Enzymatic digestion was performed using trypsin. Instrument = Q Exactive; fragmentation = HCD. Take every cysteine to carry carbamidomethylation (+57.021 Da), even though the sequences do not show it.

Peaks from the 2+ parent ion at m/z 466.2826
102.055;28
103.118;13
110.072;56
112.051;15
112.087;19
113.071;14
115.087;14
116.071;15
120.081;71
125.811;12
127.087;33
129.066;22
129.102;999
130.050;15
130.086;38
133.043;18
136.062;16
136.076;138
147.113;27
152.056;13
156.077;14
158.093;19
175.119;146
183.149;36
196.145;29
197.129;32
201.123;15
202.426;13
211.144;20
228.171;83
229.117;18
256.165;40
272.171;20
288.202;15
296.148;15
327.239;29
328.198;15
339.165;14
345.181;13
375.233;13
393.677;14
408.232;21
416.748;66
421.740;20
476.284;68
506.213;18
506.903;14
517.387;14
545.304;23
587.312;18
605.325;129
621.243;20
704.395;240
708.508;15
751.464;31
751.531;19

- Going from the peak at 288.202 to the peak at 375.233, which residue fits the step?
  The distance between the peaks is 87.031, which fits the residue mass of serine (S), 87.032.

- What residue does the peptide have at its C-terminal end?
  Arginine, symbol R.

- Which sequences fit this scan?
  VKVETSLR
Assignment confidence: secure, 99%

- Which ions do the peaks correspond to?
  {"y6": 704.395, "y1": 175.119, "y5": 605.325, "b2": 228.171, "y4": 476.284, "y7^2+": 416.748, "b3": 327.239, "imm E": 102.055, "y7-NH3^2+": 408.232, "b2-NH3": 211.144, "y1-NH3": 158.093, "imm R-NH3": 112.087, "y5-H2O": 587.312, "y2": 288.202, "y3": 375.233}

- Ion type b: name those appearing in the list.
  b2 and b3.

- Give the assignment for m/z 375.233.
  The peak at m/z 375.233 comes from y3, that is, the last 3 residues (SLR), charge 1+.

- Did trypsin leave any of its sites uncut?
  n = 1; after K2.